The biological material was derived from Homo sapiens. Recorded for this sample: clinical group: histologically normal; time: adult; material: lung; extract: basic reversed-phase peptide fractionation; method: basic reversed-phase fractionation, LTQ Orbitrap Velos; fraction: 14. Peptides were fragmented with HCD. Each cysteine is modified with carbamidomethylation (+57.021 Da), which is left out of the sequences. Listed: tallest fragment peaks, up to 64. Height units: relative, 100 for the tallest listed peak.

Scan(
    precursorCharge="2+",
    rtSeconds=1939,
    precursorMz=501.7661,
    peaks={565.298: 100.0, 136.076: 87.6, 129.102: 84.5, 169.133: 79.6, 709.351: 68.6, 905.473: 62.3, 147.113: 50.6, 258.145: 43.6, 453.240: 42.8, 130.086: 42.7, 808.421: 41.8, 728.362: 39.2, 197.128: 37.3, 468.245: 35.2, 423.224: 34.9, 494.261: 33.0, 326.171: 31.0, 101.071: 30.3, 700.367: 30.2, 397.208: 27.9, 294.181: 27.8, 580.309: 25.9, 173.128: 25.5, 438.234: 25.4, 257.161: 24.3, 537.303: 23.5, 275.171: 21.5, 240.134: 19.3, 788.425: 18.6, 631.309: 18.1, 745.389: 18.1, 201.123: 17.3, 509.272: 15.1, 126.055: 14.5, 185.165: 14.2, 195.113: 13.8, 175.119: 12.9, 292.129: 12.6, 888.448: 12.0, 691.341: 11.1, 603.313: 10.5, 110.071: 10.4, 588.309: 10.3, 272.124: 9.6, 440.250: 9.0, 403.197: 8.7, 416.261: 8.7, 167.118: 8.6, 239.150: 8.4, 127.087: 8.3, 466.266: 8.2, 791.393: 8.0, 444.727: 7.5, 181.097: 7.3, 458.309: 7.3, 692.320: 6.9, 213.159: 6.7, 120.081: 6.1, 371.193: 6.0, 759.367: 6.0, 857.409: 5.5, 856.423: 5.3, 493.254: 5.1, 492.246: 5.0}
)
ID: PPVQ[Deamidated]AAYQK [0.99]
Formula: C46H71N11O14
Calculated monoisotopic mass: 1001.5182 Da
Error: -0.5 ppm
From protein: Hemoglobin subunit beta (HBB, P68871)
Residues: 125-133
Species: Homo sapiens
Observed mass: 1001.518 Da
Order not shown by the fragments: none
Explained peaks:
ion	m/z
y1+	147.113
y2+	275.171
y3+	438.234
y4+	509.272
y5+	580.309
y6+	709.351
y7+	808.421
y8+	905.473
y8++	453.240
b2+	195.113
b3+	294.181
b4+	423.224
b5+	494.261
b6+	565.298
b7+	728.362
b8+	856.423
y1-H2O+	129.102
y1-NH3+	130.086
y2-H2O+	257.161
y2-NH3+	258.145
y4-NH3+	492.246
y6-NH3+	692.320
y7-NH3+	791.393
y8-NH3+	888.448
y8-NH3++	444.727
a2+	167.118
a5+	466.266
a6+	537.303
a7+	700.367
p-NH3++	493.254
internal PV-CO	169.133
internal PV	197.128
internal Q[Deamidated]AA	272.124
internal YQ	292.129
internal PVQ[Deamidated]	326.171
internal VQ[Deamidated]AA	371.193
internal PVQ[Deamidated]A	397.208
internal PVQ[Deamidated]AA	468.245
internal PVQ[Deamidated]AAY	631.309
Q immonium	101.071
Y immonium	136.076